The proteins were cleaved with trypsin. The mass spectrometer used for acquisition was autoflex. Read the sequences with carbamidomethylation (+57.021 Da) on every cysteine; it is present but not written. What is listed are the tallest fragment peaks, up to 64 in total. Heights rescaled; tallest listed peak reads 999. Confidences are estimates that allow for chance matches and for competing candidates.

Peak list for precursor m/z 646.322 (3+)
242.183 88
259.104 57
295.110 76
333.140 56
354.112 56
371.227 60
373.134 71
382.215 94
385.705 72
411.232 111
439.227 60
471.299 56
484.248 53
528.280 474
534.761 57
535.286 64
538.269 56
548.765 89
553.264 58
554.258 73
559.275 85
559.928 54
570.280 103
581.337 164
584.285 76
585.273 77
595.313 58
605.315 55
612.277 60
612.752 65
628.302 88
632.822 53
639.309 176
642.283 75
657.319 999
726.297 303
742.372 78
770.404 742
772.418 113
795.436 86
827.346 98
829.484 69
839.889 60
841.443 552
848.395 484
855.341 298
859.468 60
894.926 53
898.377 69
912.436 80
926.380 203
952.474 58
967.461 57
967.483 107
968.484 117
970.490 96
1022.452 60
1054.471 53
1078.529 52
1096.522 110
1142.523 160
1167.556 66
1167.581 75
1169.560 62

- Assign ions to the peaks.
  [(528.280, "y4"), (657.319, "y5"), (770.404, "y6"), (385.705, "y6 2+"), (841.443, "y7"), (970.490, "y8"), (1142.523, "y10"), (848.395, "y16 2+"), (912.436, "y17 2+"), (242.183, "b2"), (581.337, "b6"), (795.436, "b8"), (967.483, "b10"), (484.248, "b10 2+"), (1096.522, "b11"), (548.765, "b11 2+"), (1167.556, "b12"), (584.285, "b12 2+"), (639.309, "y5-H2O"), (952.474, "y8-H2O"), (839.889, "y16-NH3 2+"), (1078.529, "b11-H2O"), (373.134, "int GDEA"), (439.227, "int PGGQV"), (553.264, "int LEFY"), (554.258, "int PGGQVD"), (968.484, "b10 M+1")]

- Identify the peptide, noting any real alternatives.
  LKPGGQVDGDEALEFYAK
Match confidence: 0.99

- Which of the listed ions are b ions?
  b2, b6, b8, b10, b11 and b12.

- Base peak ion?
  The signal at m/z 657.319 is annotated y5: the last 5 residues (EFYAK), charge 1+.

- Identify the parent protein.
  Inositol 1,4,5-trisphosphate-gated calcium channel ITPR1 (ITPR1, Q14643), residues 2182 to 2199.